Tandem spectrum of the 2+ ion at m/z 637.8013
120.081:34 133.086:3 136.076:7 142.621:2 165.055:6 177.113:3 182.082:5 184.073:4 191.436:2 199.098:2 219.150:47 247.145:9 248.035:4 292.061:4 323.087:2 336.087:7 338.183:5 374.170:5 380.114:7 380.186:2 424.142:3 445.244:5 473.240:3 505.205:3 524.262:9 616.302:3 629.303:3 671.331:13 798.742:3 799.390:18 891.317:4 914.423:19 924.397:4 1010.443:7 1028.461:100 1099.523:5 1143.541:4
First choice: FVNDQFWRY
P(correct): 0.99
Could also be: none
Modifications: none
Elemental formula: C62H79N15O15
Calculated monoisotopic mass: 1273.5880 Da
Mass error: +0.0 ppm
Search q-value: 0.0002
Species: Homo sapiens
Precursor neutral mass: 1273.588 Da
Order taken from the database: F1-V2
Fragment matches:
120.081 34 immonium F
133.086 3 unassigned
136.076 7 immonium Y
142.621 2 unassigned
165.055 6 unassigned
177.113 3 unassigned
182.082 5 y1
184.073 4 unassigned
191.436 2 unassigned
199.098 2 unassigned
219.150 47 a2
247.145 9 b2
248.035 4 unassigned
292.061 4 unassigned
323.087 2 unassigned
336.087 7 unassigned
338.183 5 y2
374.170 5 unassigned
380.114 7 unassigned
380.186 2 unassigned
424.142 3 unassigned
445.244 5 unassigned
473.240 3 unassigned
505.205 3 int(NDQF)
524.262 9 y3
616.302 3 unassigned
629.303 3 unassigned
671.331 13 y4
798.742 3 unassigned
799.390 18 y5
891.317 4 unassigned
914.423 19 y6
924.397 4 unassigned
1010.443 7 y7-H2O
1028.461 100 y7
1099.523 5 unassigned
1143.541 4 unassigned

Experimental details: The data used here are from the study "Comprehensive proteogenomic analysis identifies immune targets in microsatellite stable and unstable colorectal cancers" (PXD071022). The material is from Homo sapiens. Sample conditions: material: primary tumor tissue (colon); clinical group: colorectal adenocarcinoma; extract: HLA class I peptides (W6/32 immunoprecipitation). The workflow contained no protease digestion step. MS used: Orbitrap Ascend.